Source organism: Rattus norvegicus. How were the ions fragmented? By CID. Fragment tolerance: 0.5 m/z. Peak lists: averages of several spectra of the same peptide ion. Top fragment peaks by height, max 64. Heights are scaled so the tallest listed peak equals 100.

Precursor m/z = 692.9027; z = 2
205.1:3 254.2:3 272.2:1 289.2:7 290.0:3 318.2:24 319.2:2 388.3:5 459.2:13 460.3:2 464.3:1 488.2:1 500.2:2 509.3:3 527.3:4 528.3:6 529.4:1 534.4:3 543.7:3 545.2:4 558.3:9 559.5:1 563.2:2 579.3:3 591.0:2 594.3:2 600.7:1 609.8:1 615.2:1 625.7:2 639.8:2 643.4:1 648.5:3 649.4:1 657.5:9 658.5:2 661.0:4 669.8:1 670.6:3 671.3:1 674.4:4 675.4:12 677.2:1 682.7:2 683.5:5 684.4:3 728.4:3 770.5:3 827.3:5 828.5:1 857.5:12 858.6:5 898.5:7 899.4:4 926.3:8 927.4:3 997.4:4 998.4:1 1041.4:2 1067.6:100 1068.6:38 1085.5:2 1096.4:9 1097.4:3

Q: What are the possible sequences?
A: M[Oxidation]GLPISLVVAVNR, 0.99

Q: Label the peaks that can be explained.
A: b2 = 205.1; y2 = 289.2; b3 = 318.2; y3 = 388.3; y4 = 459.2; y4 isotope = 460.3; b5 = 528.3; b5 isotope = 529.4; y10^2+ = 534.4; y5 = 558.3; y11^2+ = 591.0; y6 = 657.5; y6 isotope = 658.5; b7 = 728.4; y7 = 770.5; b8 = 827.3; y8 = 857.5; y8 isotope = 858.6; a9 = 898.5; b10 = 997.4; b10 isotope = 998.4; y10 = 1067.6; y10 isotope = 1068.6; b11 = 1096.4; b11 isotope = 1097.4

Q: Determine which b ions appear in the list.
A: b2, b3, b5, b7, b8, b10 and b11.

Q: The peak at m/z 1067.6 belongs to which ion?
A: Ion y10 is the peak at m/z 1067.6: the last 10 residues (PISLVVAVNR), charge 1+.

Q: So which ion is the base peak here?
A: Ion y10 is the peak at m/z 1067.6: the last 10 residues (PISLVVAVNR), charge 1+.